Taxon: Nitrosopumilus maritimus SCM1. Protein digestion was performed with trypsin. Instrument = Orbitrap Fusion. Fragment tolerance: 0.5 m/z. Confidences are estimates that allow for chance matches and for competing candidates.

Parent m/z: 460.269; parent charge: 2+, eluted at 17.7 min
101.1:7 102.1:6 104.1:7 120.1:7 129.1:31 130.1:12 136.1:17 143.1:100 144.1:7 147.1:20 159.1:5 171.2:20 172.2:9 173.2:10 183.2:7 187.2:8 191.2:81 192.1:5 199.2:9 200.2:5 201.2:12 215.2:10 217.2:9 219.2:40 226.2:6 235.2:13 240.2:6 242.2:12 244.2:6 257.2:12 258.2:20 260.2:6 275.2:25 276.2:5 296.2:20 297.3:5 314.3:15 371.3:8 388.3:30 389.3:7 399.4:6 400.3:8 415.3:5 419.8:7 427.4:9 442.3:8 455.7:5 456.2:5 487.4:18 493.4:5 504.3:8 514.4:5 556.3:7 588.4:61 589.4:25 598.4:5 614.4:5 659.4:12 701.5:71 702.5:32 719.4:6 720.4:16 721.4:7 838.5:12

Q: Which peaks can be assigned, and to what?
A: {"y(1) +K": 147.1, "y(2) +Q": 275.2, "y(3) +I": 388.3, "y(4) +V": 487.4, "y(4)++": 244.2, "y(5) +T": 588.4, "y(6) +I": 701.5, "b(2) +SM": 219.2, "y(1)-H2O": 129.1, "y(2)-H2O": 257.2, "y(2)-NH3": 258.2, "y(3)-NH3": 371.3, "b(2)-H2O": 201.2, "b(3)-H2O": 314.3, "b(4)-H2O": 415.3, "b(5)-H2O": 514.4, "a(2)": 191.2, "a(5)": 504.3, "Imm-M": 104.1, "y(3) isotope": 389.3, "y(5) isotope": 589.4, "y(6) isotope": 702.5}

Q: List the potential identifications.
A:
  SMITVIQK (very high, 99%)

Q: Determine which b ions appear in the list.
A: b2.